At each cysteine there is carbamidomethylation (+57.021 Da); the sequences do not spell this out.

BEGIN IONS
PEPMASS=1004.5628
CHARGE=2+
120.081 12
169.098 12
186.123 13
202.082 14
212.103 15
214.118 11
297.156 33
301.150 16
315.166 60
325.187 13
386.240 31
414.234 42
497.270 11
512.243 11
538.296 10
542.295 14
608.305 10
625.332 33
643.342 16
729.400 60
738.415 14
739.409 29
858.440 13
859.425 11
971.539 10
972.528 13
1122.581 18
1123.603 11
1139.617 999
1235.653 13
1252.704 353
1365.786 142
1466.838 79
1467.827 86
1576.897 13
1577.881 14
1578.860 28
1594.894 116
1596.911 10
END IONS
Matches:
1) ISNVQTIIPALELANQQR | 0.99
PTMs: none; Calculated mass: 2007.1113 Da; Mass error: -0.1 ppm; Cleavages seen: 9 of 17; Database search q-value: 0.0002; Neutral mass: 2007.111 Da; Residues whose order the peaks leave open: I1-N3, P9-L11, L13-N15, Q16-R18
Identified fragments:
729.400  y6
858.440  y7
1139.617  y10
1252.704  y11
1365.786  y12
1466.838  y13
1594.894  y14
315.166  b3
414.234  b4
542.295  b5
643.342  b6
1577.881  b15
1122.581  y10-17
1576.897  y14-18
297.156  b3-18
625.332  b6-18
738.415  b7-18
386.240  a4
169.098  int PA
186.123  int NV-28
202.082  int SN
214.118  int NV
301.150  int SNV

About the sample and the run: The study's record names Spodoptera frugiperda and Trichoplusia ni. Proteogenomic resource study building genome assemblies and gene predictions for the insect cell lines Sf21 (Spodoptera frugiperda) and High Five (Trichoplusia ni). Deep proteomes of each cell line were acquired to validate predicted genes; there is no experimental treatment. Experimental condition: strain: High Five; material: cells; extract: tryptic peptides, high pH reversed-phase prefractionated; method: MaxQuant Andromeda peak list, HCD FTMS. The proteins had been digested by trypsin. Note that fragments of known charge are reported as if singly charged.